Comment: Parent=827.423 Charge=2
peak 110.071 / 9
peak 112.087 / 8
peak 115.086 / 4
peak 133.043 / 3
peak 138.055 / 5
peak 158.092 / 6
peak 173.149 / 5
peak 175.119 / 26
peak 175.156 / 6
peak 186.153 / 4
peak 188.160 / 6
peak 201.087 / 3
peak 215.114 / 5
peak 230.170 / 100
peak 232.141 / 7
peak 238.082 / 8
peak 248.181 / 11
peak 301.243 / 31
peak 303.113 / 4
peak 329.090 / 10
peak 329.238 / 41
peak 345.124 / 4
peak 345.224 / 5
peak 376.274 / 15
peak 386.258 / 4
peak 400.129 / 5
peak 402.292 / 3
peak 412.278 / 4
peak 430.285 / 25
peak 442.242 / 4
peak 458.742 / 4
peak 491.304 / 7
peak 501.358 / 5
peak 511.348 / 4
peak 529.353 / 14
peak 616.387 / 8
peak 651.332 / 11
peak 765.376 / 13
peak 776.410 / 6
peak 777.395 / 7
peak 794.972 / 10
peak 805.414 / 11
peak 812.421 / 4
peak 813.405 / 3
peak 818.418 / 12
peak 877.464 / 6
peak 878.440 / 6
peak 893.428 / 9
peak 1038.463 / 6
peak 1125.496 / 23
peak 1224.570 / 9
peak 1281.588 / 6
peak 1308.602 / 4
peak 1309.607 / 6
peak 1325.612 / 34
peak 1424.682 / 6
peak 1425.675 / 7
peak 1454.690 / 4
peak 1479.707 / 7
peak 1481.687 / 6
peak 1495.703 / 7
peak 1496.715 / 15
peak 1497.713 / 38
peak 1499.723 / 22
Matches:
  [TMT6plex]-VTVSC[Carbamidomethyl]TGSSSNIGR: very strong
Mods: a TMT 6/10/11-plex tag on the N-terminus and carbamidomethylation on C5
Monoisotopic mass: 1652.8355 Da
Explained intensity: 58%
Measured neutral mass: 1652.831 Da
Residues whose order the peaks leave open: G7-N11
Matched peaks: y1 at 175.12 | y2 at 232.14 | y3 at 345.22 | y8 at 777.40 | y9 at 878.44 | y10 at 1038.46 | y11 at 1125.50 | y12 at 1224.57 | y13 at 1325.61 | b1 at 329.24 | b2 at 430.29 | b3 at 529.35 | b4 at 616.39 | b5 at 776.41 | b6 at 877.46 | b11 at 1309.61 | y1-17 at 158.09 | y2-17 at 215.11 | y4-17 at 442.24 | b2-18 at 412.28 | b3-18 at 511.35 | a1 at 301.24 | a2 at 402.29 | a3 at 501.36 | p-18^2+ at 818.42 | R-17 immonium at 112.09 | C(cam) immonium at 133.04 | tag ion at 230.17

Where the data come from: Source species: Canis lupus. Sample details: material: serum. The protease used was trypsin. Analysis was carried out on Q Exactive.